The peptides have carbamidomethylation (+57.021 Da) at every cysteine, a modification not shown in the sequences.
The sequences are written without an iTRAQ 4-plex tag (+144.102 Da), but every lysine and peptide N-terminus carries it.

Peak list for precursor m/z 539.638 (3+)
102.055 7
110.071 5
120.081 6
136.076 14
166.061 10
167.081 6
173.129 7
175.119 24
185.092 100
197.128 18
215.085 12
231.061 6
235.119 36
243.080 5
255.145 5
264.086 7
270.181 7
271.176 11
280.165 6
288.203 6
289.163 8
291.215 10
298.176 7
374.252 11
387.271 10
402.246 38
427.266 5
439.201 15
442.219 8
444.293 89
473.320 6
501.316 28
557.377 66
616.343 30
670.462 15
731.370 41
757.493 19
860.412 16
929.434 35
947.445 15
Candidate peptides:
1) GSLVDDESLIGVLR - 0.99
Modifications: only the fixed ones
Bonds covered: 12 of 13
Source protein: Dynein axonemal heavy chain 8 (Dnah8, Q91XQ0)
Position in protein: 3879-3892
Protein's organism: Mus musculus
Measured neutral mass: 1615.892 Da
Order not shown by the fragments: G1-S2
Fragment assignments: y1 (175.119), y2 (288.203), y3 (387.271), y4 (444.293), y5 (557.377), y6 (670.462), y7 (757.493), b2 (289.163), b3 (402.246), b4 (501.316), b5 (616.343), b6 (731.370), b7 (860.412), b8 (947.445), y2-NH3 (271.176), y4-NH3 (427.266), b8-H2O (929.434), a3 (374.252), a4 (473.320), int(DD) (231.061), int(IGV) (270.181), E immonium (102.055)

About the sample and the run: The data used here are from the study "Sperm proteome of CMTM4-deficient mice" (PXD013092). The sample derives from Mus musculus. Protein cleavage by trypsin. Spectrometer: Q Exactive.